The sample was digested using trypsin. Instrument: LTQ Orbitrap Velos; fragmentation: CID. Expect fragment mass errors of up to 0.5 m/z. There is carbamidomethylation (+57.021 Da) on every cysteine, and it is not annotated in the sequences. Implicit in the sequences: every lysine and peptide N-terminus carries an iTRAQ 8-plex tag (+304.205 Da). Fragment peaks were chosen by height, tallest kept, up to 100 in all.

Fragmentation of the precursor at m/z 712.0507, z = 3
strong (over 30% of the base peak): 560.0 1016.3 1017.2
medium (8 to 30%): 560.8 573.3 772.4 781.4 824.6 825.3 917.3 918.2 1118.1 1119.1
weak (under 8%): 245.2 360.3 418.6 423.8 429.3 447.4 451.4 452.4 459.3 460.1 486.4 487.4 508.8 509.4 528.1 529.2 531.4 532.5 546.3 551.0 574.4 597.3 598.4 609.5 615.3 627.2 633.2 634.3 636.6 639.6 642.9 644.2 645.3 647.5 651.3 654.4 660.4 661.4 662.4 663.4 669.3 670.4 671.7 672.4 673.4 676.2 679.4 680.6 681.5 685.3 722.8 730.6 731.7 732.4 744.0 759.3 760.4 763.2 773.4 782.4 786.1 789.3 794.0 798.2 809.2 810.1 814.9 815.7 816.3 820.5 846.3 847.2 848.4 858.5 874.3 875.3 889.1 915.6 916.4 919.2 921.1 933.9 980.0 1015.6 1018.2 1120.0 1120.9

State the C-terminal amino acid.
R, that is, arginine.

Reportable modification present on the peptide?
Yes, it is modified: oxidation on M9.

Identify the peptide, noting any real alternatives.
LLEEGAVPM[Oxidation]DSVSPTLR
Confidence in the match: very high, 99%
Competing matches: none found

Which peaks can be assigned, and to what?
  560.0 y10++
  573.3 y5+
  574.4 y5+ isotope
  660.4 b3+
  672.4 y6+
  673.4 y6+ isotope
  731.7 b11++
  759.3 y7+
  772.4 b12-H2O++
  781.4 b12++
  789.3 b4+
  825.3 b13++
  846.3 b5+
  847.2 b5+ isotope
  874.3 y8+
  875.3 y8+ isotope
  917.3 b6+
  918.2 b6+ isotope
  1016.3 b7+
  1017.2 b7+ isotope
  1118.1 y10+

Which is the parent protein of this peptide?
WD repeat and FYVE domain-containing protein 3 (Wdfy3, A0A8I6A7K7, Rattus norvegicus), residues 747 to 763; it is shared, with other genes numbering 1.

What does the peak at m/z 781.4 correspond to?
What appears at m/z 781.4 is b12++, namely the first 12 residues (LLEEGAVPMDSV), charge 2+.

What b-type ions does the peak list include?
b3, b4, b5, b6, b7, b11, b12 and b13.

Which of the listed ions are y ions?
y5, y6, y7, y8 and y10.